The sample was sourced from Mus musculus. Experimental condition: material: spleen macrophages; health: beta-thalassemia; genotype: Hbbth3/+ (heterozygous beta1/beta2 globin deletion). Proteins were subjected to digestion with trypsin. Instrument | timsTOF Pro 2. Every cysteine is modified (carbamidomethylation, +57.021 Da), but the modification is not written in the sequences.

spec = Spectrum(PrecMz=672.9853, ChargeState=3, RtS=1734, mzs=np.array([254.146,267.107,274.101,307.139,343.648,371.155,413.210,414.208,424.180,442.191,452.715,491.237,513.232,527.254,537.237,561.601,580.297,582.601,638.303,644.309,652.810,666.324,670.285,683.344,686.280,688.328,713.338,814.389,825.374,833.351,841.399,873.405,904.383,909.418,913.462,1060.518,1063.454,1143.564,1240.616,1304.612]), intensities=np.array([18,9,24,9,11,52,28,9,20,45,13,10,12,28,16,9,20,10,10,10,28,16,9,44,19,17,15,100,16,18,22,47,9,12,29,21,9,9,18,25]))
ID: ISAPSADAPM[+15.9949]FVMGVNHEK
Confidence: good, 90%
Other contenders: ISAPSADAP[+15.9949]MFVMGVNHEK - speculative, 10%
Mods: oxidation on M10; Formula: C87H137N23O28S2; Calculated mass: 2015.9445 Da; Error: -5.2 ppm; Share of listed intensity explained: 73%; Cleavages seen: 9 of 18; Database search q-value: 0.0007
Explained peaks (top candidate): {"413.21": "y3", "527.25": "y4", "683.34": "y6", "814.39": "y7", "913.46": "y8", "1060.52": "y9", "1304.61": "y11", "652.81": "y11^2", "688.33": "y12^2", "873.41": "y16^2", "582.60": "y16^3", "713.34": "b8", "666.32": "y6-NH3", "1143.56": "y10-CH4SO", "1240.62": "y11-CH4SO", "644.31": "y11-NH3^2", "841.40": "y16-CH4SO^2", "254.15": "b3-H2O", "267.11": "internal-HE", "274.10": "internal-SAD", "371.16": "internal-PSAD", "442.19": "internal-PSADA"}